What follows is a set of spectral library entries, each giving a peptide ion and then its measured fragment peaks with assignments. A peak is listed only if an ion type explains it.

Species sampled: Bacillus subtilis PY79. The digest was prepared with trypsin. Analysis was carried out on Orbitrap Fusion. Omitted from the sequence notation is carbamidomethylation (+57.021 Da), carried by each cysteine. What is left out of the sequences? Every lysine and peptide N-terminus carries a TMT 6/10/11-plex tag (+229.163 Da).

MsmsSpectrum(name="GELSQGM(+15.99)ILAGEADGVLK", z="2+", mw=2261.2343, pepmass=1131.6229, ions=[(230.171, 96, "whole tag"), (258.108, 5, "int AGE"), (287.192, 15, "b1"), (376.277, 88, "y1"), (388.240, 28, "a2"), (416.236, 75, "b2"), (489.361, 64, "y2"), (501.325, 25, "a3"), (529.320, 37, "b3"), (588.357, 14, "a4"), (588.430, 11, "y3"), (598.342, 8, "b4-18"), (616.352, 35, "b4"), (645.452, 100, "y4"), (716.416, 24, "a5"), (726.401, 7, "b5-18"), (744.411, 33, "b5"), (760.480, 15, "y5"), (801.433, 61, "b6"), (831.517, 25, "y6"), (884.470, 79, "b7-64"), (948.471, 14, "b7"), (960.560, 8, "y7"), (997.554, 49, "b8-64"), (1017.581, 36, "y8"), (1061.552, 11, "b8"), (1088.619, 28, "y9"), (1099.627, 30, "p-64^2+"), (1110.638, 40, "b9-64"), (1174.639, 7, "b9"), (1181.673, 15, "b10-64"), (1201.703, 18, "y10"), (1238.698, 6, "b11-64"), (1314.797, 6, "y11"), (1367.742, 7, "b12-64"), (1454.843, 7, "y13-64"), (1553.810, 9, "b14-64")])
Probability correct: 0.99

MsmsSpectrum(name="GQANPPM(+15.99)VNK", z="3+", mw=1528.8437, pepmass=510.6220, ions=[(186.088, 1, "int AN"), (195.113, 2, "int PP"), (230.171, 20, "whole tag"), (245.096, 5, "int PM(+15.99)"), (287.193, 6, "b1"), (342.149, 4, "int PPM(+15.99)"), (376.277, 15, "y1"), (387.257, 9, "a2"), (398.225, 2, "b2-17"), (415.252, 30, "b2"), (458.294, 13, "a3"), (469.262, 2, "b3-17"), (473.294, 5, "y2-17"), (486.289, 33, "b3"), (490.320, 33, "y2"), (572.337, 18, "a4"), (583.306, 3, "b4-17"), (589.389, 32, "y3"), (600.332, 100, "b4"), (672.426, 25, "y4-64"), (680.358, 2, "b5-17"), (697.385, 4, "b5"), (736.425, 6, "y4"), (769.479, 55, "y5-64"), (833.477, 19, "y5"), (866.531, 37, "y6-64"), (930.528, 13, "y6")])
Probability correct: 0.99

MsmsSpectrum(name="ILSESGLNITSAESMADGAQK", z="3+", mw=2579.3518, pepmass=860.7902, ions=[(101.071, 4, "Imm-Q"), (102.055, 4, "Imm-E"), (230.171, 100, "whole tag"), (315.261, 10, "a1"), (343.256, 11, "b1"), (376.277, 49, "y1"), (456.342, 5, "b2"), (487.311, 5, "y2-17"), (504.336, 4, "y2"), (632.395, 8, "y4"), (672.415, 4, "b4"), (747.422, 6, "y5"), (759.452, 5, "b5"), (798.465, 5, "b6-18"), (816.473, 19, "b6"), (818.462, 6, "y6"), (929.556, 9, "b7"), (1043.601, 26, "b8"), (1156.680, 5, "b9")])
Probability correct: 0.99

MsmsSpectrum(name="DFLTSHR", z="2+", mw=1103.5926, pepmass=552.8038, ions=[(110.071, 28, "Imm-H"), (158.093, 8, "y1-17"), (175.119, 36, "y1"), (230.171, 44, "whole tag"), (295.152, 9, "y2-17"), (312.179, 5, "y2"), (345.198, 21, "b1"), (382.185, 5, "y3-17"), (464.272, 8, "a2"), (492.267, 23, "b2"), (500.259, 5, "y4"), (543.799, 5, "p-18^2+"), (544.292, 7, "p-17^2+"), (577.358, 6, "a3"), (605.352, 21, "b3"), (613.345, 6, "y5"), (678.406, 4, "a4"), (688.390, 11, "b4-18"), (706.400, 27, "b4"), (743.388, 4, "y6-17"), (760.412, 35, "y6"), (765.437, 6, "a5"), (775.421, 15, "b5-18"), (793.432, 22, "b5"), (1104.602, 100, "p")])
Probability correct: 0.99